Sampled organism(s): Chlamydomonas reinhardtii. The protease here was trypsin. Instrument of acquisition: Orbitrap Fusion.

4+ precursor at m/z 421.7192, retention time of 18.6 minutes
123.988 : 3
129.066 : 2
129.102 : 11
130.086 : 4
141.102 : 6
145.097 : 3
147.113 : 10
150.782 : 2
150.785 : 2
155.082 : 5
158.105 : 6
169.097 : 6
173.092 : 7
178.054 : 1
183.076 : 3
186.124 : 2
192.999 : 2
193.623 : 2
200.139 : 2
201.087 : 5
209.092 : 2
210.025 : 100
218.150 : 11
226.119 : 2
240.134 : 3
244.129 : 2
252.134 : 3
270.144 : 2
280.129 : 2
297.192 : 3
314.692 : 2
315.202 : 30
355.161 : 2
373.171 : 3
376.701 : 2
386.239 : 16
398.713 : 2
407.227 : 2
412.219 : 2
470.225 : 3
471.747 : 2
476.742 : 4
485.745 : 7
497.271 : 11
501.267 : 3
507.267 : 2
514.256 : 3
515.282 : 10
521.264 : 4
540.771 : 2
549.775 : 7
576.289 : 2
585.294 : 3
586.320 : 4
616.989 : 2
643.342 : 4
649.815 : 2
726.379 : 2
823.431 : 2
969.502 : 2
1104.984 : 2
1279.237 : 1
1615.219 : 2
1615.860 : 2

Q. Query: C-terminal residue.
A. Lysine, symbol K.

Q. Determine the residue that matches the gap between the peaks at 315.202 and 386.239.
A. A gap of 71.037 fits alanine (A), residue mass 71.037.

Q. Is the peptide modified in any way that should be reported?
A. No modification to report.

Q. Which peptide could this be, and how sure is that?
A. KDEKPATAEAGAEAPAK
Conf.: 0.99

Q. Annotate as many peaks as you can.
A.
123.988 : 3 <?>
129.066 : 2 <internal AG>
129.102 : 11 <y1-H2O>
130.086 : 4 <y1-NH3>
141.102 : 6 <internal PA-CO>
145.097 : 3 <internal AT-CO>
147.113 : 10 <y1>
150.782 : 2 <?>
150.785 : 2 <?>
155.082 : 5 <internal AT-H2O>
158.105 : 6 <y3++>
169.097 : 6 <internal PA>
173.092 : 7 <internal AT>
178.054 : 1 <?>
183.076 : 3 <internal AE-H2O>
186.124 : 2 <?>
192.999 : 2 <?>
193.623 : 2 <y4++>
200.139 : 2 <y2-H2O>
201.087 : 5 <internal AE>
209.092 : 2 <?>
210.025 : 100 <?>
218.150 : 11 <y2>
226.119 : 2 <b2-H2O>
240.134 : 3 <internal APA>
244.129 : 2 <b2>
252.134 : 3 <internal PAT-H2O>
270.144 : 2 <internal PAT>
280.129 : 2 <?>
297.192 : 3 <y3-H2O>
314.692 : 2 <?>
315.202 : 30 <y3>
355.161 : 2 <b3-H2O>
373.171 : 3 <b3>
376.701 : 2 <b7-H2O++>
386.239 : 16 <y4>
398.713 : 2 <?>
407.227 : 2 <?>
412.219 : 2 <b8-H2O++>
470.225 : 3 <internal DEKP>
471.747 : 2 <?>
476.742 : 4 <b9-H2O++>
485.745 : 7 <b9++>
497.271 : 11 <y5-H2O>
501.267 : 3 <b4>
507.267 : 2 <?>
514.256 : 3 <?>
515.282 : 10 <y5>
521.264 : 4 <b10++>
540.771 : 2 <b11-H2O++>
549.775 : 7 <b11++>
576.289 : 2 <b12-H2O++>
585.294 : 3 <b12++>
586.320 : 4 <y6>
616.989 : 2 <?>
643.342 : 4 <y7>
649.815 : 2 <b13++>
726.379 : 2 <?>
823.431 : 2 <b8-H2O>
969.502 : 2 <?>
1104.984 : 2 <?>
1279.237 : 1 <?>
1615.219 : 2 <?>
1615.860 : 2 <?>

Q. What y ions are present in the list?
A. y1, y2, y3, y4, y5, y6 and y7.